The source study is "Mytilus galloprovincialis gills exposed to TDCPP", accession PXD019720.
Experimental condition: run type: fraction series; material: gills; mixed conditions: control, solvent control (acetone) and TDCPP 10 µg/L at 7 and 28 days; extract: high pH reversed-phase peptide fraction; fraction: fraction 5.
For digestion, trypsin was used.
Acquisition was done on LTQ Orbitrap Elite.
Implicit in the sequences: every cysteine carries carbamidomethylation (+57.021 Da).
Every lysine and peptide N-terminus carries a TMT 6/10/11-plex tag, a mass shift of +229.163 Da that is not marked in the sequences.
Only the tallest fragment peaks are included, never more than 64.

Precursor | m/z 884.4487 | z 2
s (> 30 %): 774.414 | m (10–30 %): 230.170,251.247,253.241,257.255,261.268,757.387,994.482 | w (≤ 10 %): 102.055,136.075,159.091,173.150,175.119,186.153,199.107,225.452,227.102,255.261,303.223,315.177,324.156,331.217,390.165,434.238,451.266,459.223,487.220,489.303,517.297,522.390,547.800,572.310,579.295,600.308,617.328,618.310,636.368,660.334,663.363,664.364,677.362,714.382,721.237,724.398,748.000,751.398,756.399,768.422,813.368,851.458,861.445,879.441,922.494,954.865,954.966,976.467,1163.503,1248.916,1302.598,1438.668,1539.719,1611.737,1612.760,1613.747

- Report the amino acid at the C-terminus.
  The residue is arginine (R).

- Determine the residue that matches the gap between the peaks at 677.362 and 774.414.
  Subtraction gives 97.052, which matches the residue mass of proline (P) (97.053).

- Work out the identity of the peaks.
  175.119 = y1; 451.266 = y3; 677.362 = y5; 774.414 = y6; 331.217 = b1; 517.297 = b2; 664.364 = b3; 751.398 = b4; 994.482 = b6; 434.238 = y3-NH3; 660.334 = y5-NH3; 756.399 = y6-H2O; 757.387 = y6-NH3; 861.445 = b5-H2O; 976.467 = b6-H2O; 303.223 = a1; 489.303 = a2; 636.368 = a3; 199.107 = internal-PE-CO; 227.102 = internal-PE; 324.156 = internal-PPE; 390.165 = internal-PEY; 487.220 = internal-PPEY; 102.055 = imm(E); 136.075 = imm(Y); 159.091 = imm(W); 230.170 = tag ion

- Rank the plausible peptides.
  - TWFSQDPPEYIR: 0.99